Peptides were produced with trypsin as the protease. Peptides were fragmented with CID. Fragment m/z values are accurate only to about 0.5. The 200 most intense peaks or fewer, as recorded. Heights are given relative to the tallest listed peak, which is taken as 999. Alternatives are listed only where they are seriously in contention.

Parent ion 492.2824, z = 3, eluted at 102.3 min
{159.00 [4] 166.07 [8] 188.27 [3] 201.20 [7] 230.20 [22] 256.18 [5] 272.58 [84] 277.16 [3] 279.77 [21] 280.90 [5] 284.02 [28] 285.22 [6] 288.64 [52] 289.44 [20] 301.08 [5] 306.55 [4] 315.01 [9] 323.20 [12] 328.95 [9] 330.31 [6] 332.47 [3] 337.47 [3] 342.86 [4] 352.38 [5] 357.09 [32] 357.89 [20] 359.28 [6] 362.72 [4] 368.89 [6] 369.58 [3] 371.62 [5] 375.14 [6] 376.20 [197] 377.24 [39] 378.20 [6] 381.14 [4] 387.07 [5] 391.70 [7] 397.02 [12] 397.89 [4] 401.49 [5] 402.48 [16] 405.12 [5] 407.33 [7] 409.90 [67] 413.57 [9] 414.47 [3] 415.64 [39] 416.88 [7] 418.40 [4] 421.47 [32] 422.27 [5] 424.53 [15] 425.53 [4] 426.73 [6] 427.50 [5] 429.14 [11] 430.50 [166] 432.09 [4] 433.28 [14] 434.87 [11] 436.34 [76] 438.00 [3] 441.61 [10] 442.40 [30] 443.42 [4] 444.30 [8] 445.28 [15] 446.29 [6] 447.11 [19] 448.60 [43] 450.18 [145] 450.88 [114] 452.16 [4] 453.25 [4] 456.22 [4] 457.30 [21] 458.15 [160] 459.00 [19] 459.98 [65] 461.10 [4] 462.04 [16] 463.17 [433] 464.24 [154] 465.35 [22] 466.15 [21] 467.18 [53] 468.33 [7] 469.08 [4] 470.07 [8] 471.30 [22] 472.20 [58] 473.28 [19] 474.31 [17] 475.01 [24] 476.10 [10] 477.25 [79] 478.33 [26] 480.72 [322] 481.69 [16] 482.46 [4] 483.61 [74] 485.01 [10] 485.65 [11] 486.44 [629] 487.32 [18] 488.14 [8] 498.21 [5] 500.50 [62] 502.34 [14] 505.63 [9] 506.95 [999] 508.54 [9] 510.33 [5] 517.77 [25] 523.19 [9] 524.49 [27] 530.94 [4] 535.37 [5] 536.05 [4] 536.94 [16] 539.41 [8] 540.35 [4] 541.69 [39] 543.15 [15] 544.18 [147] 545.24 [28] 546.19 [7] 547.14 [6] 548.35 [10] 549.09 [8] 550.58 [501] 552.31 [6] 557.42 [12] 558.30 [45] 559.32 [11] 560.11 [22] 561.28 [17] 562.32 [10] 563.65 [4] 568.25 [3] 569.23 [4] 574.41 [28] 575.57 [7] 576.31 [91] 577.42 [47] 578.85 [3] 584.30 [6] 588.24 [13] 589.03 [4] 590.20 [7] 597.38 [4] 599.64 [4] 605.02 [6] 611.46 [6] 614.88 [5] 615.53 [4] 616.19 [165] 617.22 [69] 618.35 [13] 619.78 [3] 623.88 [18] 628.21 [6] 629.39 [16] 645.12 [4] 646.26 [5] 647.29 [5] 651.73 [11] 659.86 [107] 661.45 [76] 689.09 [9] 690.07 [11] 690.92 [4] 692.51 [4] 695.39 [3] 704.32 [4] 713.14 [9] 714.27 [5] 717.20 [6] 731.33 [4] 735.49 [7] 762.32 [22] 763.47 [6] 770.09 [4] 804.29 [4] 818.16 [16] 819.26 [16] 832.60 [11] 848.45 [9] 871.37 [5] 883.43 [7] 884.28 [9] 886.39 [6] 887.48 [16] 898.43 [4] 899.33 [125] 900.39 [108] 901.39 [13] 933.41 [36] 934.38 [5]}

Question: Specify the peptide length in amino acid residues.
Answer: Its length is 9 residues.

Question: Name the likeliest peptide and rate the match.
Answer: [TMT6plex]-DAEAPWLSK[TMT6plex]
Estimated probability: 0.85
Also possible: [TMT6plex]-SWDSLPPSK[TMT6plex] (confidence 0.10)
Different peptides fit this precursor.

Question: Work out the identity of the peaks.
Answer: 376.20 = y1 +K[TMT6plex], 463.17 = y2 +S, 576.31 = y3 +L, 288.64 = y3²⁺, 762.32 = y4 +W, 430.50 = y5²⁺ +P, 616.19 = b4, 357.09 = b5²⁺ +P, 899.33 = b6 +W, 450.18 = b6²⁺, 506.95 = b7²⁺ +L, 550.58 = b8²⁺ +S, 558.30 = y3-H2O, 486.44 = p-H2O³⁺, 377.24 = y1+i, 464.24 = y2+i, 559.32 = y3-H2O+i, 577.42 = y3+i, 617.22 = b4+i, 763.47 = y4+i